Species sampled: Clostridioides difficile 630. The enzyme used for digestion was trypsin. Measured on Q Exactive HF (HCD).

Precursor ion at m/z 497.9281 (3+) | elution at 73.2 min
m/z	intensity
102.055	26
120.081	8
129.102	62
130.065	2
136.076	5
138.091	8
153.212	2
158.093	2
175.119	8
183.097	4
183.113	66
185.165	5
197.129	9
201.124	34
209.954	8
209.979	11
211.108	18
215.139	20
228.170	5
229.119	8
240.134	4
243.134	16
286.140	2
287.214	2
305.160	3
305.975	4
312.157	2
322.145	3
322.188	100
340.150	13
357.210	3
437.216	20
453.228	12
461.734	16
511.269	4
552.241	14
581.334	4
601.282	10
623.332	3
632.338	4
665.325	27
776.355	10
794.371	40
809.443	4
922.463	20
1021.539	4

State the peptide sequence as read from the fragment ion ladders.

Precursor m/z 497.9281, charge 3+, neutral mass 1490.762 Da.

y series, reading in from the C-terminus, initial value water plus a proton (19.018):
y1 175.119: +156.101 = R
y2 322.188: +147.069 = F
y3 437.216: +115.028 = D
y4 552.241: +115.025 = D
y5 665.325: +113.084 = L/I
y6 794.371: +129.046 = E
y7 922.463: +128.092 = K
y8 1021.539: +99.076 = V
Between the last y ion and the whole peptide (MH+): 470.23 = unidentified residues

Combined: [470.23 Da]VKELDDFR. These steps give only the mass of each gap. L is written for L/I.

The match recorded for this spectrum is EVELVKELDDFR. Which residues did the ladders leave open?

EVEL weighs 470.238, for the gap of 470.23.
The whole peptide comes to 1490.762 Da, against 1490.762 measured.

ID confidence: 0.99
Ions assigned: 175.12 y_1, 322.19 y_2, 437.22 y_3, 552.24 y_4, 665.33 y_5, 794.37 y_6, 922.46 y_7, 461.73 y_7^2, 1021.54 y_8, 511.27 y_8^2, 632.34 y_10^2, 229.12 b_2, 158.09 y_1-NH3, 305.16 y_2-NH3, 776.36 y_6-H2O, 623.33 y_10-H2O^2, 211.11 b_2-H2O, 340.15 b_3-H2O, 453.23 b_4-H2O, 809.44 b_7-H2O, 102.06 a_1, 201.12 a_2, 215.14 internal EL-CO, 228.17 internal VK, 243.13 internal EL, 120.08 immonium F